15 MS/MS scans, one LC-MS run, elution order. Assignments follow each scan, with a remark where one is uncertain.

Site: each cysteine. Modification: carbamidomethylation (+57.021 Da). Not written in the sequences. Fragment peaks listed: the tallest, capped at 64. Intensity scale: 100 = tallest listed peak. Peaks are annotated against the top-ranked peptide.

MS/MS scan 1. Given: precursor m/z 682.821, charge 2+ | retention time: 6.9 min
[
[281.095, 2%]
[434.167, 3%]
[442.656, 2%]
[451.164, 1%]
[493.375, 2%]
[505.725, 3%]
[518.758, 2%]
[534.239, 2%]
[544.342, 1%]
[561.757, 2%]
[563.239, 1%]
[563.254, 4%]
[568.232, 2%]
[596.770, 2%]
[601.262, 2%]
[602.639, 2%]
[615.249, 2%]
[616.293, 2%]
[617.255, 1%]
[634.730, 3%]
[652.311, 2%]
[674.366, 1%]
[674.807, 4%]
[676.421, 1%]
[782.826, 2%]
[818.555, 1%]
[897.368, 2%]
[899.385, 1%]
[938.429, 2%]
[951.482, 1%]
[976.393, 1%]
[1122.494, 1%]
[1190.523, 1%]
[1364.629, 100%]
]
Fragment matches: nothing assigned
Best hit: unidentified

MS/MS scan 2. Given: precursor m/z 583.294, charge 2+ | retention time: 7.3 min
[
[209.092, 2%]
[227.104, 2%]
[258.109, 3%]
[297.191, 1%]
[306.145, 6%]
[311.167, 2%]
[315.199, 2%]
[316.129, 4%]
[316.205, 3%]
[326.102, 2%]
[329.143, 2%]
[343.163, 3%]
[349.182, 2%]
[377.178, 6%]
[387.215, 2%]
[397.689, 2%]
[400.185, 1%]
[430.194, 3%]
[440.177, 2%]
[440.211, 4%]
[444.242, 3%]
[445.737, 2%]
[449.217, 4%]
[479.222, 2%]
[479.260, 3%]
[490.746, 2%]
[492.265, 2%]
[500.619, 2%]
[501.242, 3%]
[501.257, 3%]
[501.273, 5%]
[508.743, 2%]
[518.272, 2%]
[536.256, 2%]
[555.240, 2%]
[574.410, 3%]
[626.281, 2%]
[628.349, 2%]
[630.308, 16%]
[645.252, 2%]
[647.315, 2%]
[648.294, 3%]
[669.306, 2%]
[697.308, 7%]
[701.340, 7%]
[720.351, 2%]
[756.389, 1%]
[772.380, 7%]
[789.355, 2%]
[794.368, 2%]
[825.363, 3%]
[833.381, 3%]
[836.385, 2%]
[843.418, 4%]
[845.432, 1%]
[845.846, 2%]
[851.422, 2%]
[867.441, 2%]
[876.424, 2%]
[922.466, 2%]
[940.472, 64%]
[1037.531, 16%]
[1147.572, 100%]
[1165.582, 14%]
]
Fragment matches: nothing assigned
Best hit: no confident match

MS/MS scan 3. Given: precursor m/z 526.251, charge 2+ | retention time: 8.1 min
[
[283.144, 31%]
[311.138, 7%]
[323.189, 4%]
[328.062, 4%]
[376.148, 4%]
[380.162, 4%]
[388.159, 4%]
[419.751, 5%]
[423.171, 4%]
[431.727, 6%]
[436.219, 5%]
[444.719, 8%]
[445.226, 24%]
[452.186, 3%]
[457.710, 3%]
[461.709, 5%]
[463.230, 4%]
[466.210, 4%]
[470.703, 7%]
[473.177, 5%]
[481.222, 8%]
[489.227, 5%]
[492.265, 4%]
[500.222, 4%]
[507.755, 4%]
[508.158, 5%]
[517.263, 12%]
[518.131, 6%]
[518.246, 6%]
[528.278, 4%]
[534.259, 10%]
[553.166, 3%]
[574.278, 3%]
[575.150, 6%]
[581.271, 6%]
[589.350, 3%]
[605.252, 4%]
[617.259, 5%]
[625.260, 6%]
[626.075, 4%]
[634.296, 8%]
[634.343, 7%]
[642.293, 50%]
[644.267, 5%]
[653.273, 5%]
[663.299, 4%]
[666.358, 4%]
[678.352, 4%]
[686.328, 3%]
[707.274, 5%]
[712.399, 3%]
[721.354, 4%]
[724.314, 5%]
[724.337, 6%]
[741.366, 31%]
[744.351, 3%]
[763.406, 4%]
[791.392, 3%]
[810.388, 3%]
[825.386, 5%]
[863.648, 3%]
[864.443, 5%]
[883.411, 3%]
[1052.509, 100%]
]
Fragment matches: nothing assigned
Best hit: unknown

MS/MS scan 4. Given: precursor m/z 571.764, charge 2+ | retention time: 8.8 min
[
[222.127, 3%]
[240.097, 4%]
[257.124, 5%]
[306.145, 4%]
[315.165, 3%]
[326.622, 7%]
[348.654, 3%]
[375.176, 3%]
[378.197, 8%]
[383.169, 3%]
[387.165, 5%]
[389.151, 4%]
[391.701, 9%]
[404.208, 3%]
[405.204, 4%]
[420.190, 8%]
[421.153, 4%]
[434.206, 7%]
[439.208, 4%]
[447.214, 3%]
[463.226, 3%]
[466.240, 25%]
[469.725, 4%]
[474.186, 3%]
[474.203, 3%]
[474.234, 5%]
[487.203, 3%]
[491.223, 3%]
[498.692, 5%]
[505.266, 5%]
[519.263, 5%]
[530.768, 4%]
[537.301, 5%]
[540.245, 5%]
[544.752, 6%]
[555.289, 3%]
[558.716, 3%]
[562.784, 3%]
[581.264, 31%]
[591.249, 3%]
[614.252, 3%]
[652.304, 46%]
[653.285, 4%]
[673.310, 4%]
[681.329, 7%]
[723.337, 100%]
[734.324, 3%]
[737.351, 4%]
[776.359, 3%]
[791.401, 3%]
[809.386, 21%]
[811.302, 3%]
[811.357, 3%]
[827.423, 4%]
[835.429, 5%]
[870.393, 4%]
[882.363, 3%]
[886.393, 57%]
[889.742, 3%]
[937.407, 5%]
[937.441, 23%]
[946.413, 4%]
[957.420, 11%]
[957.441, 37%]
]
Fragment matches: nothing assigned
Best hit: no peptide assigned

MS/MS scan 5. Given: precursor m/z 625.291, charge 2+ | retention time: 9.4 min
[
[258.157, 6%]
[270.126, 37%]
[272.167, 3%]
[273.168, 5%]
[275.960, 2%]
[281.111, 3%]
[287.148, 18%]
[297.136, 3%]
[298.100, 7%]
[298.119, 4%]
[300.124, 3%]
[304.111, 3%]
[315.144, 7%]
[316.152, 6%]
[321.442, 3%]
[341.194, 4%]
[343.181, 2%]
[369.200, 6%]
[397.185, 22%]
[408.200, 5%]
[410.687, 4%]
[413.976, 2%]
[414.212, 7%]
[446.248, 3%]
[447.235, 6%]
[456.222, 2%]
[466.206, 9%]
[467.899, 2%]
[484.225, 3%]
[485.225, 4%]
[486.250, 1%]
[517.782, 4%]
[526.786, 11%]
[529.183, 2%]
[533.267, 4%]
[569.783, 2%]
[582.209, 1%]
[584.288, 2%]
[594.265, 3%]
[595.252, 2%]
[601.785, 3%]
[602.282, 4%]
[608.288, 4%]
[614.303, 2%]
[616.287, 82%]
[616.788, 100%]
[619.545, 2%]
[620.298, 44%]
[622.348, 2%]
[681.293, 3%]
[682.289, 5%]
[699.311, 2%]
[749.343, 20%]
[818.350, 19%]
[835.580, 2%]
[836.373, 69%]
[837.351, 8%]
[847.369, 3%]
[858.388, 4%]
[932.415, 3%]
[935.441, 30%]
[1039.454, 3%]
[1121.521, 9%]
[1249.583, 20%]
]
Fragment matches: nothing assigned
Best hit: no reliable match

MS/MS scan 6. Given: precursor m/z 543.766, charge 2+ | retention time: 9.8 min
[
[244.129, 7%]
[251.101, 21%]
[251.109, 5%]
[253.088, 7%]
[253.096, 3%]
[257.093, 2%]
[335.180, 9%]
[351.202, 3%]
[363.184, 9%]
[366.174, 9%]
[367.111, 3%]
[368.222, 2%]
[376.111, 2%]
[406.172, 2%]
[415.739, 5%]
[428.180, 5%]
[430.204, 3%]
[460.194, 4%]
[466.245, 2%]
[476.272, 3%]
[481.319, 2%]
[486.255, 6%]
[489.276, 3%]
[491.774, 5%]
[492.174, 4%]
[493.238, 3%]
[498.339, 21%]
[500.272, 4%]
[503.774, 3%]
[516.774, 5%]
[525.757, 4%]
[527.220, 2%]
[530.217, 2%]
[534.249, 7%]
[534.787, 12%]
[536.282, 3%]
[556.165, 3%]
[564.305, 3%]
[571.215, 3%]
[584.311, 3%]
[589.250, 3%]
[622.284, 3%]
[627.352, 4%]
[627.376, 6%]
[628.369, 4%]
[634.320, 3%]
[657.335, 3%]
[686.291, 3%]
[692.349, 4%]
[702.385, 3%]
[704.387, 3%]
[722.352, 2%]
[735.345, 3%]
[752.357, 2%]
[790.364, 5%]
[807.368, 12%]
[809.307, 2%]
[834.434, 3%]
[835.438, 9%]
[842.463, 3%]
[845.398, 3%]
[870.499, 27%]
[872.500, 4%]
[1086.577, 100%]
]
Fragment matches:
y3 +MGK 335.180
y5 +SA 493.238
y6 +E 622.284
y8 +LV 834.434
y9^2+ +H 486.255
b2 +DH 253.096
b3 +L 366.174
b7 752.357
Best hit: DHLVESAMGK (good, 90%)
Chemical formula: C45H75N13O16S; Theoretical neutral mass: 1085.5175 Da; Bonds covered: 6 of 9

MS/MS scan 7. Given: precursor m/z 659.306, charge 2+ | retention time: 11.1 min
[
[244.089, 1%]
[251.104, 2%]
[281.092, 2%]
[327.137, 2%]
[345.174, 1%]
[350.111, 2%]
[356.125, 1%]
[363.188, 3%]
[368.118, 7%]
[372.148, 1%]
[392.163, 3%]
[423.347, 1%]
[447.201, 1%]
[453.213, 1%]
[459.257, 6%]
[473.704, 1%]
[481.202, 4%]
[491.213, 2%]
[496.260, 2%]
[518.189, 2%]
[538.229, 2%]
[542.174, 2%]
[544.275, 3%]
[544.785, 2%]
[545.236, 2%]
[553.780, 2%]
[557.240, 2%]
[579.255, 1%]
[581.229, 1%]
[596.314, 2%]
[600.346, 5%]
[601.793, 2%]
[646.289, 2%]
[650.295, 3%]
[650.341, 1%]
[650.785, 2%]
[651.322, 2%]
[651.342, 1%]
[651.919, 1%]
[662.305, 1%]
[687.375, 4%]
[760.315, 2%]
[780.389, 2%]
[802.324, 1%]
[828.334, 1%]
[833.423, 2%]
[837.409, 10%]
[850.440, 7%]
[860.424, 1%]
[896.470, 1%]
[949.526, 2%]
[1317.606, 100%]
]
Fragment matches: nothing assigned
Best hit: no reliable match

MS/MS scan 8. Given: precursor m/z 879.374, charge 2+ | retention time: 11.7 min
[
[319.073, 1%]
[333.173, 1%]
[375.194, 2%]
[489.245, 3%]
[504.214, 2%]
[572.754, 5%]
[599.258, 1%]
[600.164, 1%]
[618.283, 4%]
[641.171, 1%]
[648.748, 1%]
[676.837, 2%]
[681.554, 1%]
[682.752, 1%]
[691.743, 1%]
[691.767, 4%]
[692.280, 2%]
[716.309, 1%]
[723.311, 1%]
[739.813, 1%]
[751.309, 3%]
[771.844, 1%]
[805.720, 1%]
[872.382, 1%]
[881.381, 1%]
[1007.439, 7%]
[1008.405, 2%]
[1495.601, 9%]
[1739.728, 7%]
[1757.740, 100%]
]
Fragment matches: nothing assigned
Best hit: no peptide assigned

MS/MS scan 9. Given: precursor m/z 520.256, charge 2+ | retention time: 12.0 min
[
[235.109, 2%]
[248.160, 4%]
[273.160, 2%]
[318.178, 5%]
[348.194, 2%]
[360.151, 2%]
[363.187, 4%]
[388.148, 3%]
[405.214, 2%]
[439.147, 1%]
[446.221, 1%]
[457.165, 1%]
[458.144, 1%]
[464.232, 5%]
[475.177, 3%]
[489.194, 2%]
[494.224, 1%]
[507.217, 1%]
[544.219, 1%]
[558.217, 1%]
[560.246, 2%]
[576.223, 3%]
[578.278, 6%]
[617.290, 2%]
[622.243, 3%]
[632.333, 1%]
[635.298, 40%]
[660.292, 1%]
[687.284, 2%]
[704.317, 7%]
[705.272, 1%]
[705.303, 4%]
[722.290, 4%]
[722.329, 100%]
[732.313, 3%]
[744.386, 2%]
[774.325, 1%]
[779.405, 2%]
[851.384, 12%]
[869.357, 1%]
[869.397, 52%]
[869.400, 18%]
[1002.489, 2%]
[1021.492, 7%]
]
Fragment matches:
y5 635.298
y6 +S 722.329
y7 +F 869.400
b3 +GIF 318.178
b4 +S 405.214
y5-18 617.290
y6-18 704.317
y6-17 705.303
y7-18 851.384
internal LDEM 489.194
Best hit: GIFSLDEMK (speculative, 35%) or something unlisted (fair, 65%)

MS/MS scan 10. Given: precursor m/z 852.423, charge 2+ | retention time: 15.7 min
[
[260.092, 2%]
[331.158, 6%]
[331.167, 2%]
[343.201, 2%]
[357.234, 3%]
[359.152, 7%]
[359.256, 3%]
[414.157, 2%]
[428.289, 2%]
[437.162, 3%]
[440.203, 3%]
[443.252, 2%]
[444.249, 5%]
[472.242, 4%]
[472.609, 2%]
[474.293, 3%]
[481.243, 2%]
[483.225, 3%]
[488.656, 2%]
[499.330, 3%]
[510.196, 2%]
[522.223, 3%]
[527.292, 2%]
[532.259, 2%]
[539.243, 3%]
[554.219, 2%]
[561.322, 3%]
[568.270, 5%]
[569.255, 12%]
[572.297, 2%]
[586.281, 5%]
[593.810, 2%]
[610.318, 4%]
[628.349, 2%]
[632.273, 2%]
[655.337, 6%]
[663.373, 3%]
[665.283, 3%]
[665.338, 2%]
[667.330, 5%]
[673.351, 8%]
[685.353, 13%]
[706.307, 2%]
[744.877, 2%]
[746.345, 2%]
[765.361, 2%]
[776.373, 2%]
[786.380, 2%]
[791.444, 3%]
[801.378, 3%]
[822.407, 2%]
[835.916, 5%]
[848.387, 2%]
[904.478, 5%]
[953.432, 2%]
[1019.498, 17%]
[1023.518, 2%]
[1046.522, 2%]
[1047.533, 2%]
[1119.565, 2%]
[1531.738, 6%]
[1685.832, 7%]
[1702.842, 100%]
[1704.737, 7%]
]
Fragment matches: nothing assigned
Best hit: none found

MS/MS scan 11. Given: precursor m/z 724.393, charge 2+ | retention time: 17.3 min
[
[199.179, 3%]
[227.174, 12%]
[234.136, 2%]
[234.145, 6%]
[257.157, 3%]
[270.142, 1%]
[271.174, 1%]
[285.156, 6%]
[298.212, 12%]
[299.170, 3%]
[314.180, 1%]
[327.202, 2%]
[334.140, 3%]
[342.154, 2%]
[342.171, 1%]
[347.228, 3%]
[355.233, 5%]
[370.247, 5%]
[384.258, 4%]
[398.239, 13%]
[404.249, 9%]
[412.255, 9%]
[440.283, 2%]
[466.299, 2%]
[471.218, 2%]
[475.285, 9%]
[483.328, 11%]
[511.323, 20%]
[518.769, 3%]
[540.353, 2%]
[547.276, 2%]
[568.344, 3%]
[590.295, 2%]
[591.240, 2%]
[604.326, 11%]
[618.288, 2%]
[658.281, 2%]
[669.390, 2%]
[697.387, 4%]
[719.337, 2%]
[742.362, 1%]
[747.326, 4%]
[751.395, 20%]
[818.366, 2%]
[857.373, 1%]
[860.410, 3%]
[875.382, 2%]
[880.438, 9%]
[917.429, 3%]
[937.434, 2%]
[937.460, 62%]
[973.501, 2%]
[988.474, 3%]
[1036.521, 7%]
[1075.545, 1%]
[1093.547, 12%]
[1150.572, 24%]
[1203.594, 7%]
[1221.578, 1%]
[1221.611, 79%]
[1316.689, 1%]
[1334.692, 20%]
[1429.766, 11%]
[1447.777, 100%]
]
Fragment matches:
y2 +SK 234.145
y10 1093.547
y10^2+ 547.276
y11 +Q 1221.611
y12 +I 1334.692
b2 +LI 227.174
b3 +Q 355.233
b4 +K 483.328
b5 +G 540.353
y10-18 1075.545
y11-18 1203.594
y12-18 1316.689
b4-17 466.299
b7-18 751.395
a2 199.179
precursor 1447.777
internal QKG 314.180
Best hit: LIQKGNDAIFNSK (tentative, 55%) or something unlisted (tentative, 45%)

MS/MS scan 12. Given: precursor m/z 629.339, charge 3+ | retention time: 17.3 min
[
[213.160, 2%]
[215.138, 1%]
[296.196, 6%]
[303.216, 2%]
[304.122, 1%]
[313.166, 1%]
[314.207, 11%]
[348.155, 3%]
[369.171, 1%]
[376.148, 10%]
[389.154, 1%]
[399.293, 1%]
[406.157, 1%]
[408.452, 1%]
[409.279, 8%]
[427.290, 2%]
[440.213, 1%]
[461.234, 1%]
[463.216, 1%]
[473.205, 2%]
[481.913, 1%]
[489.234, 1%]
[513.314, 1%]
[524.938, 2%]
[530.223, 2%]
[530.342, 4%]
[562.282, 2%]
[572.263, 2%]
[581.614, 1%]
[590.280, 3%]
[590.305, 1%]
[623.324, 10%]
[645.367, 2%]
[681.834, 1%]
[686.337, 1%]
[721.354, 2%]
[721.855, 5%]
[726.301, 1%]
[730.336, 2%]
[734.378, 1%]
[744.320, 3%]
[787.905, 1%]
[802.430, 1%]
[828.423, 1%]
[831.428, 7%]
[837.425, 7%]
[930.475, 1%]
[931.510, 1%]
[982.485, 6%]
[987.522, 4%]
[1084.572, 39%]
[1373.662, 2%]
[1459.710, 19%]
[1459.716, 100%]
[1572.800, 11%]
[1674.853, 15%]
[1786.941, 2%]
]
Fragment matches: nothing assigned
Best hit: no reliable match

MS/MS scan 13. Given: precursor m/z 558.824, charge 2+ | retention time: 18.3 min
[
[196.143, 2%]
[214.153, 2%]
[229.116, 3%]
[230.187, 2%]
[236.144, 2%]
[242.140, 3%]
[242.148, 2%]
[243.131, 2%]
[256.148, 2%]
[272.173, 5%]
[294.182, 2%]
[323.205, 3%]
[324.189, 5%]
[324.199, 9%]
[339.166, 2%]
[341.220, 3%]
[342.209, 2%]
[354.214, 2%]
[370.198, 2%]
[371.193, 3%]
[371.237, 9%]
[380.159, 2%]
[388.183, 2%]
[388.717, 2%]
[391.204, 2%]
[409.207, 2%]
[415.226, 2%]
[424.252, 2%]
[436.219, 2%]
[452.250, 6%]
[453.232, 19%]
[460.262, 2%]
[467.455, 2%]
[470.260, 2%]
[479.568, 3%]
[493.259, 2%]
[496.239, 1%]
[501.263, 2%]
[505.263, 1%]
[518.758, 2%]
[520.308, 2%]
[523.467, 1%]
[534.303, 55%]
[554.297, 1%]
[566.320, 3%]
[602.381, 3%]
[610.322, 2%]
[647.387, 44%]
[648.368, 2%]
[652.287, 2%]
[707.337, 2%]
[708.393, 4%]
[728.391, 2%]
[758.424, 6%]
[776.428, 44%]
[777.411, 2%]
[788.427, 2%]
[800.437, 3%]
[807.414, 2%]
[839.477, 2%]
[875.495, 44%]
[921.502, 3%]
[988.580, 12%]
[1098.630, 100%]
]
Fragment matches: nothing assigned
Best hit: no reliable match

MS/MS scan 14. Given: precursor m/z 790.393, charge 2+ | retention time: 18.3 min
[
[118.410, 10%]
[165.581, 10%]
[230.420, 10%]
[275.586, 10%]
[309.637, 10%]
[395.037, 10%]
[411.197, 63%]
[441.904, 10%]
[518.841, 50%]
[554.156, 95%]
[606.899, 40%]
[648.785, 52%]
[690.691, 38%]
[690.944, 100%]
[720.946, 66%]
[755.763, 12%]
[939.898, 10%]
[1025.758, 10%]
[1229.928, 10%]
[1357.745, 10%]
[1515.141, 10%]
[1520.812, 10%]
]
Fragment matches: nothing assigned
Best hit: no confident match

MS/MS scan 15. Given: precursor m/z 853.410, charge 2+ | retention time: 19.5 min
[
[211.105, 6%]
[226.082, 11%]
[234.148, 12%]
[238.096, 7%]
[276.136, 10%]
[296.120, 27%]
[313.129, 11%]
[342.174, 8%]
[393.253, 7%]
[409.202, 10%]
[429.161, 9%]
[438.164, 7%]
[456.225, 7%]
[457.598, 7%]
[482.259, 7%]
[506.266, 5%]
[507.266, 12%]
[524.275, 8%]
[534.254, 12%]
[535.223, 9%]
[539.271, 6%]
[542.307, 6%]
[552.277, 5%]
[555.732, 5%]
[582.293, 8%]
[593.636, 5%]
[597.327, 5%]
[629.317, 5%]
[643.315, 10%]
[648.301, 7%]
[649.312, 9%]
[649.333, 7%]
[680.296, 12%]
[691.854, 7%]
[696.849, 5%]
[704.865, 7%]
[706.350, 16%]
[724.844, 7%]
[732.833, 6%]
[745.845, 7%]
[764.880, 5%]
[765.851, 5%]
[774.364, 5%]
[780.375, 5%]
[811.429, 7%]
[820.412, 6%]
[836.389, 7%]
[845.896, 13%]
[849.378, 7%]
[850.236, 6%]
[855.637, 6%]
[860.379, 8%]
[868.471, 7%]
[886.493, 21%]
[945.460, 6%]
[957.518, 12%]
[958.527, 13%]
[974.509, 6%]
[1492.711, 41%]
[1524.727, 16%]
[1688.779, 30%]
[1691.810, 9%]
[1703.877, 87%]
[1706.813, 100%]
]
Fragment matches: nothing assigned
Best hit: no reliable match

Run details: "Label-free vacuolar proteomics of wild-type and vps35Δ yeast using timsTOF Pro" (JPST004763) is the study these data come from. This sample is of Saccharomyces cerevisiae origin. Vacuoles were isolated from wild-type and vps35 deletion Saccharomyces cerevisiae grown to stationary phase and analysed by label-free proteomics. The aim was to identify retromer cargoes that accumulate in vacuoles when the retromer subunit Vps35 is missing. Sample conditions: strain: BY4741; material: isolated vacuoles; genotype: wild type; time: stationary phase. Cleavage enzyme: trypsin. The measurements were made on timsTOF Pro.